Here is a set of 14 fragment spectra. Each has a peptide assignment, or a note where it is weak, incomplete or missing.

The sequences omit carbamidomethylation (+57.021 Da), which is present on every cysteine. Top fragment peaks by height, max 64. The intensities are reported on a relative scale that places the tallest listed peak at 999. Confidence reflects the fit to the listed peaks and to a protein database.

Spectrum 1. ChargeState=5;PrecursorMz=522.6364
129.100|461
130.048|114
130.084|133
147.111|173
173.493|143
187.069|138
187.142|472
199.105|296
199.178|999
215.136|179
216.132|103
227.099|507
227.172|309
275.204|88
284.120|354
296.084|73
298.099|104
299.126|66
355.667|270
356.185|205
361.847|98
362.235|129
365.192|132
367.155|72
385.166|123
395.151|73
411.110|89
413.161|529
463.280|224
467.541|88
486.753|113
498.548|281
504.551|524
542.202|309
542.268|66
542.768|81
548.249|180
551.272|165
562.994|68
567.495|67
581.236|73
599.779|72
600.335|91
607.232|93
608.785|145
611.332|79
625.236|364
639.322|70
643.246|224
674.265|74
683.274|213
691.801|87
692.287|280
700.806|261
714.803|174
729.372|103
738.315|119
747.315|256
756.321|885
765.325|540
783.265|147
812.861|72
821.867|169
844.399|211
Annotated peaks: y1 +K = 147.111; y2 +K = 275.204; y3 +S = 362.235; y4 +T = 463.280; y5 +H = 600.335; y6 +E = 729.372; y6++ = 365.192; y7 +D = 844.399; y8++ +K = 486.753; y9++ +E = 551.272; y10++ +D = 608.785; b2 +LL = 227.172; b6 = 639.322; y1-H2O = 129.100; y1-NH3 = 130.084; y6-H2O++ = 356.185; y9-H2O++ = 542.268; y10-H2O++ = 599.779; y12-H3PO4++ = 700.806; y13-H3PO4++ = 765.325; y14-H3PO4++ = 821.867; a2 = 199.178; a6 = 611.332; PEG internal = 284.120; PEGE internal = 413.161; PEGEE internal = 542.202; PEGEET internal = 643.246; y9-H2O++ isotope = 542.768
Potential peptides:
  LLPEGEETLES[+79.9663]DDEKDEHTSKK | 99%
Modifications: phosphorylation on S11 | Monoisotopic mass: 2608.1429 Da | Bonds covered: 12 of 21 | Taxon: Homo sapiens

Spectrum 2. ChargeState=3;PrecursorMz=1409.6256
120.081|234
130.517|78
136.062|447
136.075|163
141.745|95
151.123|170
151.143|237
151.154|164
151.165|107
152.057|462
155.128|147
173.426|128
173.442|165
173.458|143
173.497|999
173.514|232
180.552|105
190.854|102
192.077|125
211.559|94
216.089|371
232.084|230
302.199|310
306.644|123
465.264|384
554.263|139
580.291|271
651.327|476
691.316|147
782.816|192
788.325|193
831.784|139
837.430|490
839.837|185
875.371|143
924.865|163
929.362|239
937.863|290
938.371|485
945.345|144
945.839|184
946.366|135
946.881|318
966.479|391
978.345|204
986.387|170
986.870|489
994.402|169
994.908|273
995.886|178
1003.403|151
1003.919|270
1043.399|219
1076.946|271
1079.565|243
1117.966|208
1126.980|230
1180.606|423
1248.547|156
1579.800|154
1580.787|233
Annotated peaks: none
Potential peptides: none found

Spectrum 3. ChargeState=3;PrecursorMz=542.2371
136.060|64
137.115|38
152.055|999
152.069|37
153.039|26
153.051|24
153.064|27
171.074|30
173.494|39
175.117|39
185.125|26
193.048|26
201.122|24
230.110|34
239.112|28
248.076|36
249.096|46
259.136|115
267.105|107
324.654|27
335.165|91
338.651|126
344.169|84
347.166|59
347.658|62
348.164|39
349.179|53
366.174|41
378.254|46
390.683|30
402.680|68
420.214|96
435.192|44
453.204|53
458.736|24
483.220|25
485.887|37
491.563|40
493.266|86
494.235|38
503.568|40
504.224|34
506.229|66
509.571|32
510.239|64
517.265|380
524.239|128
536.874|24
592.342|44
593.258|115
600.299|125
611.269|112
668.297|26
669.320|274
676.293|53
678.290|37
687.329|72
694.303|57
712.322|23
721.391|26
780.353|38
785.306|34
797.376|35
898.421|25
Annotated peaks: y1 +R = 175.117; y3 +SS = 349.179; y4 +A = 420.214; y5 +P = 517.265; y5++ = 259.136; y7 +ST[+79.9663] = 785.306; b2 +HE = 267.105; b3 +V = 366.174; b4 +S = 453.204; b5 +A = 524.239; b6 +S = 611.269; b7 +T = 712.322; y6-H3PO4 = 600.299; y7-H3PO4 = 687.329; y7-H3PO4++ = 344.169; b2-H2O = 249.096; b3-H2O = 348.164; b4-H2O = 435.192; b5-H2O = 506.229; b6-H2O = 593.258; b7-H2O = 694.303; b7-H2O++ = 347.658; a2 = 239.112; p-H3PO4+++ = 509.571; TQ internal = 230.110
Potential peptides:
  HEVSASTQST[+79.9663]PASSR | 90%
  HEVSASTQS[+79.9663]TPASSR | 10%
Modifications: phosphorylation on T10 | Monoisotopic mass: 1623.6890 Da | Bonds covered: 11 of 14 | Taxon: Homo sapiens

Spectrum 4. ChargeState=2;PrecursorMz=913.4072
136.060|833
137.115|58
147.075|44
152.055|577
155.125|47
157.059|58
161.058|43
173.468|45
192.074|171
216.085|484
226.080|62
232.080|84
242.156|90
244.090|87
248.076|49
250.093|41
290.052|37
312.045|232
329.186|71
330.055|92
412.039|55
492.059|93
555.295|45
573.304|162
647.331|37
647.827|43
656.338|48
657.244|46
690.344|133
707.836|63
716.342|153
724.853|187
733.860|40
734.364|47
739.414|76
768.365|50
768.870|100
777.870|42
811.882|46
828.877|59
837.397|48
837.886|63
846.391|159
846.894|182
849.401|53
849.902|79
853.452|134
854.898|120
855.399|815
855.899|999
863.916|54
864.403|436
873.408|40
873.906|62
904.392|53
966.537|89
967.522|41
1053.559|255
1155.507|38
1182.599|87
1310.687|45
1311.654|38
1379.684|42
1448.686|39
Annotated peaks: y1 +K[+8.0142] = 155.125; y2 +S = 242.156; y3 +S = 329.186; y5 +PF = 573.304; y6 +R[+10.0083] = 739.414; y7 +N = 853.452; y8 +L = 966.537; y9 +S = 1053.559; y10 +E = 1182.599; y1-H2O = 137.115; y5-H2O = 555.295; y11-NH3++ = 647.331; y12-H3PO4 = 1379.684; y12-H3PO4++ = 690.344; y13-H3PO4++ = 733.860; b2-H2O = 157.059; b3-H2O = 244.090; b11-H3PO4 = 1155.507; a2 = 147.075; p-H3PO4++ = 864.403; p-H2O++ = 904.392; y11-NH3++ isotope = 647.827; y13-H3PO4++ isotope = 734.364
Potential peptides:
  SSSSS[+79.9663]QESLNR[+10.0083]PFSSK[+8.0142] | 95%
Modifications: phosphorylation on S5, a heavy SILAC label on R11 and a heavy SILAC label on K16 | Monoisotopic mass: 1824.8010 Da | Bonds covered: 9 of 15 | Taxon: Homo sapiens

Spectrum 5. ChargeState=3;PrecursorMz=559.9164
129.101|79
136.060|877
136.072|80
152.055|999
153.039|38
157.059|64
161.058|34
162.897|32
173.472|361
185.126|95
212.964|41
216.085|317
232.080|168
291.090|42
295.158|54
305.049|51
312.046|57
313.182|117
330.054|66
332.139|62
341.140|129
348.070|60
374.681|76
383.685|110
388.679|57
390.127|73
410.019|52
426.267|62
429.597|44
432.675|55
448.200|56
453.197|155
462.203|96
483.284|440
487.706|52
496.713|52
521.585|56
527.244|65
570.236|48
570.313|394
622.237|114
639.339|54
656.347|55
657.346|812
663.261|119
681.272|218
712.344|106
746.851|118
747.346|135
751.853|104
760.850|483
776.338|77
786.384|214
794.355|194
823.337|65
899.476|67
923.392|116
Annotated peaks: y1 +R[+10.0083] = 185.126; y2 +Q = 313.182; y3 +L = 426.267; y4 +G = 483.284; y5 +S = 570.313; y6 +S = 657.346; y7 +E = 786.384; y8 +L = 899.476; y13++ = 712.344; b7++ = 390.127; y6-H2O = 639.339; y14-H3PO4++ = 746.851; b2-H3PO4 = 157.059; b7-H3PO4 = 681.272; b7-H3PO4++ = 341.140; b8-H3PO4 = 794.355; b9-H3PO4 = 923.392; b9-H3PO4++ = 462.203; p-H3PO4+++ = 527.244; y14-H3PO4++ isotope = 747.346
Potential peptides:
  SS[+79.9663]GGR[+10.0083]EDLESSGLQR[+10.0083] | 65%
  S[+79.9663]SGGR[+10.0083]EDLESSGLQR[+10.0083] | 35%
Taxon: Homo sapiens

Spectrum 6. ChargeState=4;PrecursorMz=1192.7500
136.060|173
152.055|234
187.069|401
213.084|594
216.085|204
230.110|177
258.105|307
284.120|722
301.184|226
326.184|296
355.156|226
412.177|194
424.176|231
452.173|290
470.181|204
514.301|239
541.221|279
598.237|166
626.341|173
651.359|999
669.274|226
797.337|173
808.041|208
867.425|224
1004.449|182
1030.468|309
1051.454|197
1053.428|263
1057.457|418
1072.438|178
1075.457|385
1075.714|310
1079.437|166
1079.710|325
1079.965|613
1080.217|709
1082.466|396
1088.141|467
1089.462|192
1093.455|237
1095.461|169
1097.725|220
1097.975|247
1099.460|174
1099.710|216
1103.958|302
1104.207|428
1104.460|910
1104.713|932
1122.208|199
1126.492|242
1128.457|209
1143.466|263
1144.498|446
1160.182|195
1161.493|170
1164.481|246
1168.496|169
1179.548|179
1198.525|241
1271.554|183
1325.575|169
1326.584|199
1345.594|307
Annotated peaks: none
Potential peptides: none found

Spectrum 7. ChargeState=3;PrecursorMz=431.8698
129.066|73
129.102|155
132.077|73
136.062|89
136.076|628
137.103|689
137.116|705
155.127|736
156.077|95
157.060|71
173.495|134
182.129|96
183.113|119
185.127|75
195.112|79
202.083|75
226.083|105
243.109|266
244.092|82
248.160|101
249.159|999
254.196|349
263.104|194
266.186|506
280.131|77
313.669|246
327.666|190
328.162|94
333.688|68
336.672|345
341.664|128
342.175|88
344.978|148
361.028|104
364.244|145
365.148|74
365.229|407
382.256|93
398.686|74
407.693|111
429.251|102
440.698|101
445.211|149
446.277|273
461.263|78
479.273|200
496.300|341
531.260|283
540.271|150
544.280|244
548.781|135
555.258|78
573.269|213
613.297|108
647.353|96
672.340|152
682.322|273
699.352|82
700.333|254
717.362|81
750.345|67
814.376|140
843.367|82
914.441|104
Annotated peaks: y1 +K[+8.0142] = 155.127; y2 +V = 254.196; y3 +Q = 382.256; y4 +N = 496.300; y6 +S[+79.9663]S = 750.345; b2 +VR[+10.0083] = 266.186; b3 +Y = 429.251; b4 +D = 544.280; y1-H2O = 137.116; y3-H2O = 364.244; y3-NH3 = 365.229; y4-NH3 = 479.273; y9-H3PO4++ = 548.781; b2-NH3 = 249.159; b5-H3PO4 = 613.297; b6-H3PO4 = 700.333; b7-H3PO4 = 814.376; b7-H3PO4++ = 407.693; SN internal = 202.083; NQ internal = 243.109; NQV internal = 342.175; R[+10.0083]YD internal = 445.211; immonium Y = 136.076
Potential peptides:
  VR[+10.0083]YDS[+79.9663]SNQVK[+8.0142] | 70%
  VR[+10.0083]YDSS[+79.9663]NQVK[+8.0142] | 25%
Taxon: Homo sapiens

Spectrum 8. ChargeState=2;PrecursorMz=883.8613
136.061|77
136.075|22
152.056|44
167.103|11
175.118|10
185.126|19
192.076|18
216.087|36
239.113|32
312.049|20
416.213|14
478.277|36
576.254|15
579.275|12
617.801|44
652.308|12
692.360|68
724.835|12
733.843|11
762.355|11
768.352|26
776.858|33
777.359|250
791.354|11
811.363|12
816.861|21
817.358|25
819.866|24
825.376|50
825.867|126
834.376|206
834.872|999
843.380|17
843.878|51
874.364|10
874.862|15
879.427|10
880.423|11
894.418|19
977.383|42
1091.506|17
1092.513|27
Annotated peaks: y1 +R[+10.0083] = 185.126; y4 +SSG = 416.213; y5 +Y = 579.275; y6 +L = 692.360; y8 +SD = 894.418; y11++ +SSR[+10.0083] = 617.801; y12-H3PO4++ = 652.308; y13-H3PO4++ = 733.843; y14-H3PO4++ = 777.359; b9-H3PO4 = 977.383; p-H3PO4++ = 834.872; p-H2O++ = 874.862; immonium Y = 136.075
Potential peptides:
  DSYS[+79.9663]SSR[+10.0083]SDLYSSGR[+10.0083] | 90%
  DSYSS[+79.9663]SR[+10.0083]SDLYSSGR[+10.0083] | 5%
Modifications: phosphorylation on S4, a heavy SILAC label on R7 and a heavy SILAC label on R15 | Monoisotopic mass: 1765.7059 Da | Bonds covered: 6 of 14 | Taxon: Homo sapiens

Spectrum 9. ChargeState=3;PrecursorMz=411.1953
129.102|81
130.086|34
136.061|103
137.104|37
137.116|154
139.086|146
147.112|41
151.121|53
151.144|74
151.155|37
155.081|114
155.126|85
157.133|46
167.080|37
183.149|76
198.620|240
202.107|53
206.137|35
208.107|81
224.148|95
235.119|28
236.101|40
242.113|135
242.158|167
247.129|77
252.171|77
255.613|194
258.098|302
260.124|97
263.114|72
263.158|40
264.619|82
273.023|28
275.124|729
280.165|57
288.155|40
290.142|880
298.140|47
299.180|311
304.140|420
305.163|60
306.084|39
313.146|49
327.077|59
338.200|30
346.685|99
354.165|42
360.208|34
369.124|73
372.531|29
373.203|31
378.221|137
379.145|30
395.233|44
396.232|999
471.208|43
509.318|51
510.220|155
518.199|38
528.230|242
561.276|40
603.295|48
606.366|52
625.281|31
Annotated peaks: y1 +K[+8.0142] = 155.126; y2 +S = 242.158; y3 +G = 299.180; y4 +P = 396.232; y4++ = 198.620; y5 +L = 509.318; y6 +P = 606.366; b2 +HH = 275.124; y1-H2O = 137.116; y2-H2O = 224.148; y4-H2O = 378.221; y7-H3PO4++ = 338.200; b3-H2O = 354.165; b5-H3PO4 = 528.230; b5-H3PO4++ = 264.619; b6-H3PO4 = 625.281; b6-H3PO4++ = 313.146; a2 = 247.129; PG internal = 155.081; HP internal = 235.119; PGS internal = 242.113
Potential peptides:
  HHPSS[+79.9663]PLPGSK[+8.0142] | 80%
  HHPS[+79.9663]SPLPGSK[+8.0142] | 20%
Taxon: Homo sapiens

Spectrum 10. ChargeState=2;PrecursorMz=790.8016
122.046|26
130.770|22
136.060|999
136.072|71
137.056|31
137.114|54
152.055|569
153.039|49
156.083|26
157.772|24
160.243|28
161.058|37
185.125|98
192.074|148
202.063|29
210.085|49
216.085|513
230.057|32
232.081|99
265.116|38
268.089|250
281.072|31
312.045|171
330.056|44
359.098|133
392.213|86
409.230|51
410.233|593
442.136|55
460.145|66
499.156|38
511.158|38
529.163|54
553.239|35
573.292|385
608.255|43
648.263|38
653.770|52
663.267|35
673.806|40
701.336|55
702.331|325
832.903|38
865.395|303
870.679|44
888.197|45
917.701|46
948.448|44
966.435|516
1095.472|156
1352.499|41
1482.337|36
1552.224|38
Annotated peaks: y1 +R[+10.0083] = 185.125; y3 +PQ = 410.233; y4 +Y = 573.292; y5 +E = 702.331; y6 +Y = 865.395; y7 +T = 966.435; y8 +E = 1095.472; y10-NH3++ = 663.267; immonium Y = 136.072
Potential peptides:
  AS[+79.9663]SCETYEYPQR[+10.0083] | 55%
  ASS[+79.9663]CETYEYPQR[+10.0083] | 45%
Taxon: Homo sapiens

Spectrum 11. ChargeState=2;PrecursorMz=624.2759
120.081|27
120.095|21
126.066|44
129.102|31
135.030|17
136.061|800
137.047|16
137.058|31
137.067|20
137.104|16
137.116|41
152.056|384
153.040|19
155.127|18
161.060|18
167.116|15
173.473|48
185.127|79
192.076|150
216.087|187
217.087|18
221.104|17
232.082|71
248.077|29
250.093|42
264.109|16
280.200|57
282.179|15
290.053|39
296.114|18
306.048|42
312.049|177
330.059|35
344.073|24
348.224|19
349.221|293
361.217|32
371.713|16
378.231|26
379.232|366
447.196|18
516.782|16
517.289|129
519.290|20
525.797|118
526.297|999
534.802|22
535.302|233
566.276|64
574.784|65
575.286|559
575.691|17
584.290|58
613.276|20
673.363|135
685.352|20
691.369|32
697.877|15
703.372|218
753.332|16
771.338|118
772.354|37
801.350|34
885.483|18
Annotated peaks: y1 +R[+10.0083] = 185.127; y2 +P = 282.179; y3 +P = 379.232; y7 = 801.350; b2 +R[+10.0083]L = 280.200; b3 +S[+79.9663] = 447.196; y1-H2O = 167.116; y3-H2O = 361.217; y5-H3PO4 = 519.290; y7-H3PO4 = 703.372; b3-H3PO4 = 349.221; b5-H2O = 613.276; b7-H3PO4 = 771.338; p-H3PO4++ = 575.286; b7-H3PO4 isotope = 772.354
Potential peptides:
  R[+10.0083]LS[+79.9663]PSAS[+79.9663]PPR[+10.0083] | 95%
  R[+10.0083]LS[+79.9663]PS[+79.9663]ASPPR[+10.0083] | 5%
Modifications: a heavy SILAC label on R1, phosphorylation on S3, phosphorylation on S7 and a heavy SILAC label on R10 | Monoisotopic mass: 1246.5375 Da | Bonds covered: 5 of 9 | Taxon: Homo sapiens

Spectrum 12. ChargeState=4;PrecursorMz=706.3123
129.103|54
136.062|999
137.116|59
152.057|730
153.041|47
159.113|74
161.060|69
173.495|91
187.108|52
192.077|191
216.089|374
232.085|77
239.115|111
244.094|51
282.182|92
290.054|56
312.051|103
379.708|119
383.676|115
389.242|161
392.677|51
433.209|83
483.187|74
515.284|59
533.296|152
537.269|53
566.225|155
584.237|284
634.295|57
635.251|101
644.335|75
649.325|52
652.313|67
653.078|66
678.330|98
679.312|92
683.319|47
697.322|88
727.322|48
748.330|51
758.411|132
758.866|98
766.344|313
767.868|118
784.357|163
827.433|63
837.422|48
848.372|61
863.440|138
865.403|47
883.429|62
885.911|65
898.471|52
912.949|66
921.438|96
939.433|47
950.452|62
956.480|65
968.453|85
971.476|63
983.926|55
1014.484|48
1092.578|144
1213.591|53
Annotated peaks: y3 +PHK[+8.0142] = 389.242; y5 +GS = 533.296; y7 +PQ = 758.411; y7++ = 379.708; b2 +HT = 239.115; b4 +ED = 483.187; b5 +T = 584.237; b6 +I = 697.322; b7 +S = 784.357; b7++ = 392.677; b8 +V = 883.429; y1-H2O = 137.116; y5-H2O = 515.284; y6-NH3 = 644.335; y8-H3PO4 = 827.433; y9-H3PO4 = 898.471; y11-H3PO4 = 1092.578; y17-H3PO4++ = 885.911; y18-H3PO4++ = 921.438; y20-H3PO4++ = 1014.484; b5-H2O = 566.225; b6-H2O = 679.312; b7-H2O = 766.344; b7-H2O++ = 383.676; b8-H2O++ = 433.209; b15-H3PO4++ = 767.868; b19-H3PO4++ = 983.926
Potential peptides:
  HTEDTISVASSLHSS[+79.9663]PPAS[+79.9663]PQGSPHK[+8.0142] | 55%
  HTEDTISVASSLHS[+79.9663]SPPAS[+79.9663]PQGSPHK[+8.0142] | 15%
  HTEDTISVAS[+79.9663]SLHSSPPAS[+79.9663]PQGSPHK[+8.0142] | 10%
  HTEDTISVASS[+79.9663]LHSSPPAS[+79.9663]PQGSPHK[+8.0142] | 10%
Taxon: Homo sapiens

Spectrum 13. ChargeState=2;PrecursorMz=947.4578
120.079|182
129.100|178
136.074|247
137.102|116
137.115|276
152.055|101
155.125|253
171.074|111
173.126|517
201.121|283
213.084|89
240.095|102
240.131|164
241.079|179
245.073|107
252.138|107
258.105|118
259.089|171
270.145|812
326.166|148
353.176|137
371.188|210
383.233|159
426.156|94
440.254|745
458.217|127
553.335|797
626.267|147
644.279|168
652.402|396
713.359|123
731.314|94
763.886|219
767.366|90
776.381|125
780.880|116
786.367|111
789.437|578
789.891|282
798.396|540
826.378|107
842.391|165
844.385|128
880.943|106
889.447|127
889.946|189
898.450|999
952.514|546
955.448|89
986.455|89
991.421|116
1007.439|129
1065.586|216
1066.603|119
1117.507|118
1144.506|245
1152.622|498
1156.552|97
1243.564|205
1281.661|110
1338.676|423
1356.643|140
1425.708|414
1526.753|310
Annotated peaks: y1 +K[+8.0142] = 155.125; y2 +D = 270.145; y3 +L = 383.233; y4 +G = 440.254; y5 +L = 553.335; y6 +V = 652.402; y7 +H = 789.437; y8 +Y = 952.514; y9 +L = 1065.586; y10 +S = 1152.622; y11 +E = 1281.661; y12 +G = 1338.676; y13 +S = 1425.708; y13++ = 713.359; y14 +T = 1526.753; y14++ = 763.886; b2 +SL = 201.121; y1-H2O = 137.115; y2-H2O = 252.138; y15-H3PO4++ = 798.396; b4-H3PO4 = 371.188; b5-H3PO4 = 458.217; b7-H3PO4 = 644.279; b8-H3PO4 = 731.314; b9-H3PO4 = 844.385; b10-H3PO4 = 1007.439; b11-H3PO4 = 1144.506; b12-H3PO4 = 1243.564; b13-H3PO4 = 1356.643; a2 = 173.126; p-H3PO4++ = 898.450; immonium Y = 136.074; y9 isotope = 1066.603
Potential peptides:
  SLS[+79.9663]TSGESLYHVLGLDK[+8.0142] | 95%
Modifications: phosphorylation on S3 and a heavy SILAC label on K17 | Monoisotopic mass: 1892.9012 Da | Bonds covered: 15 of 16 | Taxon: Homo sapiens

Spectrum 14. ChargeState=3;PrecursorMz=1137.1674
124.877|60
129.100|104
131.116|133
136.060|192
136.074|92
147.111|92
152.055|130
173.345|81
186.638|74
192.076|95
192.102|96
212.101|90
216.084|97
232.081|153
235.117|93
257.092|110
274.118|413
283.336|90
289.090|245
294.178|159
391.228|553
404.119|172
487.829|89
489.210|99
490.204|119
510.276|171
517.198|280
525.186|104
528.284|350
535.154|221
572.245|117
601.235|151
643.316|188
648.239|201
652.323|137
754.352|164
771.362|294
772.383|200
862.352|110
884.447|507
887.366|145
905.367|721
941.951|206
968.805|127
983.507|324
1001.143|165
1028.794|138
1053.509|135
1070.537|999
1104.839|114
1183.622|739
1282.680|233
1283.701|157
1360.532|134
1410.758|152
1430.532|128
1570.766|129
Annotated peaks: y1 +K = 147.111; y2 +F = 294.178; y3 +P = 391.228; y4 +H = 528.284; y5 +D = 643.316; y6 +Q = 771.362; y7 +I = 884.447; y8 +V = 983.507; y9 +S = 1070.537; y10 +I = 1183.622; y11 +V = 1282.680; y12 +Q = 1410.758; y13 +C = 1570.766; y16++ +PNT = 941.951; b2 +IC = 274.118; b4 +QD = 517.198; b5 +M = 648.239; b7 +KE = 905.367; b11 = 1360.532; y1-H2O = 129.100; y4-H2O = 510.276; y6-NH3 = 754.352; y9-NH3 = 1053.509; b7-H2O = 887.366; a4 = 489.210; PN internal = 212.101; HP internal = 235.117; CQ internal = 289.090; CQD internal = 404.119; CQDM internal = 535.154; PNTCQ internal = 601.235; y11 isotope = 1283.701
Potential peptides:
  ICQDMKEPEDNS[+79.9663]PNTCQVISVIQDHPFK | 95%
Modifications: phosphorylation on S12 | Monoisotopic mass: 3408.4826 Da | Bonds covered: 19 of 27 | Taxon: Homo sapiens

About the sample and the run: Sample from Homo sapiens. Measured on Orbitrap Fusion.